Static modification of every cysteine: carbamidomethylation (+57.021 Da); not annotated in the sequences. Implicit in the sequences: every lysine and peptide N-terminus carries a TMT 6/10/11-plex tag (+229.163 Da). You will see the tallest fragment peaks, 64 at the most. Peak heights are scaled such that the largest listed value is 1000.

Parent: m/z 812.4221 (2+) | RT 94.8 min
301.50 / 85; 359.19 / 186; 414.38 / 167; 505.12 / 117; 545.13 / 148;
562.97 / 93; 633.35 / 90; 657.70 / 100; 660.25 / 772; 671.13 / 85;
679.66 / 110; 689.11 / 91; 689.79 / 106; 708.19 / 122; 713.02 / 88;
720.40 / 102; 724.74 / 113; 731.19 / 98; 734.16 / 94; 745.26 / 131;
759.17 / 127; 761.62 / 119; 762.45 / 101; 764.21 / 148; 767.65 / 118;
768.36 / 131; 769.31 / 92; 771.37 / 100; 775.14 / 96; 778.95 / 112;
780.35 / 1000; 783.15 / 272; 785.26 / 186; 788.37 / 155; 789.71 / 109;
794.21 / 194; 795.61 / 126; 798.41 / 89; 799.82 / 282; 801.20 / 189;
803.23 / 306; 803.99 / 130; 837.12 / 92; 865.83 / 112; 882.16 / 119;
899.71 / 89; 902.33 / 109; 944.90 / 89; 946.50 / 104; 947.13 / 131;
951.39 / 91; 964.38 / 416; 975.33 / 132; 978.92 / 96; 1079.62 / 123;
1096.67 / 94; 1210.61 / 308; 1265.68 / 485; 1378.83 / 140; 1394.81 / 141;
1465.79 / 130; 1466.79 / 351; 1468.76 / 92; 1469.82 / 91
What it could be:
1. ALMDQYQADLAR (prob. 99%)
Modified residues: only the fixed ones; Molecular formula: C67[13C]4H115N18[15N]O22S; Protein: Myosin-2 heavy chain (PAPYR_185, A0ABQ8UV24); Protein positions: 6709-6720; Taxon: Paratrimastix pyriformis; Measured neutral mass: 1622.830 Da
Assignments:
301.50 / 85 (?); 359.19 / 186 (y3); 414.38 / 167 (b2); 505.12 / 117 (?); 545.13 / 148 (y5 or b3);
562.97 / 93 (?); 633.35 / 90 (?); 657.70 / 100 (?); 660.25 / 772 (b4); 671.13 / 85 (?);
679.66 / 110 (?); 689.11 / 91 (?); 689.79 / 106 (?); 708.19 / 122 (?); 713.02 / 88 (?);
720.40 / 102 (?); 724.74 / 113 (?); 731.19 / 98 (?); 734.16 / 94 (?); 745.26 / 131 (?);
759.17 / 127 (?); 761.62 / 119 (?); 762.45 / 101 (?); 764.21 / 148 (?); 767.65 / 118 (?);
768.36 / 131 (?); 769.31 / 92 (?); 771.37 / 100 (b5-NH3); 775.14 / 96 (?); 778.95 / 112 (?);
780.35 / 1000 (?); 783.15 / 272 (?); 785.26 / 186 (?); 788.37 / 155 (b5); 789.71 / 109 (?);
794.21 / 194 (?); 795.61 / 126 (?); 798.41 / 89 (?); 799.82 / 282 (?); 801.20 / 189 (?);
803.23 / 306 (precursor-H2O++); 803.99 / 130 (?); 837.12 / 92 (?); 865.83 / 112 (?); 882.16 / 119 (?);
899.71 / 89 (?); 902.33 / 109 (?); 944.90 / 89 (?); 946.50 / 104 (y8-H2O); 947.13 / 131 (?);
951.39 / 91 (b6); 964.38 / 416 (y8); 975.33 / 132 (?); 978.92 / 96 (?); 1079.62 / 123 (b7 or y9);
1096.67 / 94 (?); 1210.61 / 308 (y10); 1265.68 / 485 (b9); 1378.83 / 140 (b10); 1394.81 / 141 (?);
1465.79 / 130 (?); 1466.79 / 351 (?); 1468.76 / 92 (?); 1469.82 / 91 (?)

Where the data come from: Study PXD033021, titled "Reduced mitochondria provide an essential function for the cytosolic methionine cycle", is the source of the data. Organism: Paratrimastix pyriformis. The sample: material: cells; tmt channels: differential centrifugation subcellular fractions (LOPIT). Proteins were subjected to digestion with trypsin. Measured on Orbitrap Fusion (CID). Expect fragment mass errors of up to 0.5 m/z.